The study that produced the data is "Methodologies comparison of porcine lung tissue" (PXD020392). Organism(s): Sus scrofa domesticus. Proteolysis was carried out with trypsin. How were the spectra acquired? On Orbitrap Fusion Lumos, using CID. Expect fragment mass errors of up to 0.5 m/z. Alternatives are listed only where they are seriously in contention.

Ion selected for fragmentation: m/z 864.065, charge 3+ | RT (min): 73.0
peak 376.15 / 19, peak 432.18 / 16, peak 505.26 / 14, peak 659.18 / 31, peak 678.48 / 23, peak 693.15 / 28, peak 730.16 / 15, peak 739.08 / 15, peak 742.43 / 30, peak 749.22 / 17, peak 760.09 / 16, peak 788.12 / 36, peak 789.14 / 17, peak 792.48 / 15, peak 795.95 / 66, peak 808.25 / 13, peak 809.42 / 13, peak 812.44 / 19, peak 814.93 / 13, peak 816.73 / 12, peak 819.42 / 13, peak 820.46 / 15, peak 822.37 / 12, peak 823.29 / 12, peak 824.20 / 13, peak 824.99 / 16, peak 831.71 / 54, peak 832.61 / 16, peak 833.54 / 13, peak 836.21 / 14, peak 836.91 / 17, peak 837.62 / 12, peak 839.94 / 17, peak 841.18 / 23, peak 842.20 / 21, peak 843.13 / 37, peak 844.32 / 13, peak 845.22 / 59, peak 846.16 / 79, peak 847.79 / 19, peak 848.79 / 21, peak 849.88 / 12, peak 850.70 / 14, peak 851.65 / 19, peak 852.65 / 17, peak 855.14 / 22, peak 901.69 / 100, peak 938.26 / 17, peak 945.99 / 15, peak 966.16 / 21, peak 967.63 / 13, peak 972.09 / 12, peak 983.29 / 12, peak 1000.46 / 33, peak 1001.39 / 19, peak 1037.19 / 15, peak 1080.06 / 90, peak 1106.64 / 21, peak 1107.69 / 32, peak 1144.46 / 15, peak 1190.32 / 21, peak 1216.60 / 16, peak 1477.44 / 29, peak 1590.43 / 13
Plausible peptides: {"[TMT6plex]-ELEDDDDEDGDIVLENLEQR": "very high, 99%"}
Modified residues: a TMT 6/10/11-plex tag on the N-terminus
Chemical formula: C103[13C]4H169N26[15N]O47
Calculated monoisotopic mass: 2589.1769 Da
Matched intensity: 41%
Stretches of unproven order: E1-D4, D7-E8, D9-D11, N16-L17, Q19-R20
Ions assigned:
901.69	b14^2+
1080.06	b17^2+
795.95	b12^2+
845.22	b13^2+
788.12	y6
1000.46	y8
659.18	y5
1477.44	b11
1190.32	b8
1001.39	y8 isotope
938.26	y16^2+
789.14	y6 isotope
432.18	y3
1144.46	b18^2+
739.08	b11^2+
730.16	b11-18^2+
836.21	b13-18^2+
1590.43	b12
823.29	y14^2+